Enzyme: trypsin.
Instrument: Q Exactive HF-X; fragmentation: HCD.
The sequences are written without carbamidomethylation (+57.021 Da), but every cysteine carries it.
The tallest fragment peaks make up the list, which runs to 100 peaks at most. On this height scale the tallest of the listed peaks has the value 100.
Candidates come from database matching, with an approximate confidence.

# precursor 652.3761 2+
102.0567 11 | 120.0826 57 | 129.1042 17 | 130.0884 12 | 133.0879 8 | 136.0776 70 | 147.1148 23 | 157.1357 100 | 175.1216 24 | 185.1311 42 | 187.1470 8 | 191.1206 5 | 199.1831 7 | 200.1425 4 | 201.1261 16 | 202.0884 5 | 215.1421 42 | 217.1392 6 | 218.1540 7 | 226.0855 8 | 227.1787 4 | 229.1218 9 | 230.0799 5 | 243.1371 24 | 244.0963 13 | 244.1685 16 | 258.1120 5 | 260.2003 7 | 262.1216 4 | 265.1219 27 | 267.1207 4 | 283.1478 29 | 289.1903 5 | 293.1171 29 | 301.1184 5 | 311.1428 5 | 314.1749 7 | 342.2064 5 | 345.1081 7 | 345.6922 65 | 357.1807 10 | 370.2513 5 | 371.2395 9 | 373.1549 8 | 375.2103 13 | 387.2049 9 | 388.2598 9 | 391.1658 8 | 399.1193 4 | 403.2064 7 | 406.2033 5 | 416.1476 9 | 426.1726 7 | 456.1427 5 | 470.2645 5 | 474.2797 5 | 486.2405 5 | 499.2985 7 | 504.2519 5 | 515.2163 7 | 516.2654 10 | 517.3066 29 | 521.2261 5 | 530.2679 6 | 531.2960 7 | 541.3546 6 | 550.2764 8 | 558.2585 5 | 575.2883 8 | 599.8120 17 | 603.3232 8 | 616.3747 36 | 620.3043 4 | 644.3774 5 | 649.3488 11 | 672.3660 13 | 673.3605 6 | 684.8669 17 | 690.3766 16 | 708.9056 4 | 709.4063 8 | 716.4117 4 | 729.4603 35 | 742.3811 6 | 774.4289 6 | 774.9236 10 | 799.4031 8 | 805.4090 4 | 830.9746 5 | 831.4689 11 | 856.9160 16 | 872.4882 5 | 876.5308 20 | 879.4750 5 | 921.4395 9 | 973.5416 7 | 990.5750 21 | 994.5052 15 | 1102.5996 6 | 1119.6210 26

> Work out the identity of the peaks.
y(1) +K (147.1148); y(2) +I (260.2003); y(3) +Q (388.2598); y(4) +E (517.3066); y(5) +V (616.3747); y(6) +L (729.4603); y(7) +F (876.5308); y(8) +N (990.5750); y(9) +E (1119.6210); b(2) +AI (185.1311); b(3) +E (314.1749); b(5) +NF (575.2883); y(1)-H2O (129.1042); y(1)-NH3 (130.0884); y(3)-H2O (370.2513); y(4)-H2O (499.2985); y(8)-NH3 (973.5416); y(9)-NH3 (1102.5996); b(5)-NH3 (558.2585); a(2) (157.1357); internal LVE (342.2064); internal IEN (357.1807); internal ENF-H2O (373.1549); internal NFL (375.2103); internal ENF (391.1658); internal LVEQ (470.2645); internal NFLV (474.2797); internal IENF (504.2519); imm(E) (102.0567); imm(F) (120.0826)

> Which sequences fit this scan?
AIENFLVEQIK 99%